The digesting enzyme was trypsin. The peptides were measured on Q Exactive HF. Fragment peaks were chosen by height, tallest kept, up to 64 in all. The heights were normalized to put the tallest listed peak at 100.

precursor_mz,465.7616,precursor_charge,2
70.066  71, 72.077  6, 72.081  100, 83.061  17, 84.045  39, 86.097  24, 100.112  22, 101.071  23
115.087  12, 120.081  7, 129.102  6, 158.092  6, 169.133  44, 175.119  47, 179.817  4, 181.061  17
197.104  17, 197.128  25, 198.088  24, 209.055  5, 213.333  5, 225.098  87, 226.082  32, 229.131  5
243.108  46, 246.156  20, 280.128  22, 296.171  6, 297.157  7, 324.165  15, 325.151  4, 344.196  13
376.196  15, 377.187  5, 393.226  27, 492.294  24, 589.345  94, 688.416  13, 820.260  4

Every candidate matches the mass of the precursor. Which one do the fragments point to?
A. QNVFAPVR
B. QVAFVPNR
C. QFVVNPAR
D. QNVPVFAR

QNVPVFAR (D).

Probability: 99%
Peak annotations:
175.12: y1
246.16: y2
393.23: y3
492.29: y4
589.35: y5
688.42: y6
243.11: b2
158.09: y1-17
229.13: y2-17
376.20: y3-17
225.10: b2-18
226.08: b2-17
324.17: b3-18
325.15: b3-17
101.07: a1
169.13: VP-28 internal
197.13: VP internal
344.20: PVF internal
70.07: imm P
72.08: imm V
84.05: imm Q-17
120.08: imm F